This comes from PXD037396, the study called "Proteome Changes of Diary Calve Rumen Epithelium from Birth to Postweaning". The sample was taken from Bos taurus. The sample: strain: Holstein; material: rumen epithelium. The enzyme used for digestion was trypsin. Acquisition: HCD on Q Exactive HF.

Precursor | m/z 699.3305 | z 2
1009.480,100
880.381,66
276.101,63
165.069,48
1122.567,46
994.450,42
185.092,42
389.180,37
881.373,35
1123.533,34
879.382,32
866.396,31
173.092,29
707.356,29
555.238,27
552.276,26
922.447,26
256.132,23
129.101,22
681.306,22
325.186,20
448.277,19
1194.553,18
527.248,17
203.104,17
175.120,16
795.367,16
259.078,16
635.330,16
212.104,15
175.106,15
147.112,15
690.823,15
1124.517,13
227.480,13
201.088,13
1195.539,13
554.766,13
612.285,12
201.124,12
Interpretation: M[Oxidation]QISSQGSDSTLK
Assignment confidence: 99%
Competing matches: none
Modifications: oxidation on M1
Formula: C55H96N16O24S
Mass error: -2.8 ppm
Share of listed intensity explained: 36%
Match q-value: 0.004
From protein: Protein-glutamine gamma-glutamyltransferase E (TGM3, A6QP57)
Species: Bos taurus
Residues whose order the peaks leave open: M1-Q2, S5-Q6, G7-D9, S10-L12
Interpreted peaks:
129.101 → y_1-18
147.112 → y_1
212.104 → b_2-64
259.078 → b_2-17
276.101 → b_2
325.186 → b_3-64
448.277 → y_4
690.823 → prec-17^2+
707.356 → y_7
922.447 → y_9
1009.480 → y_10
1122.567 → y_11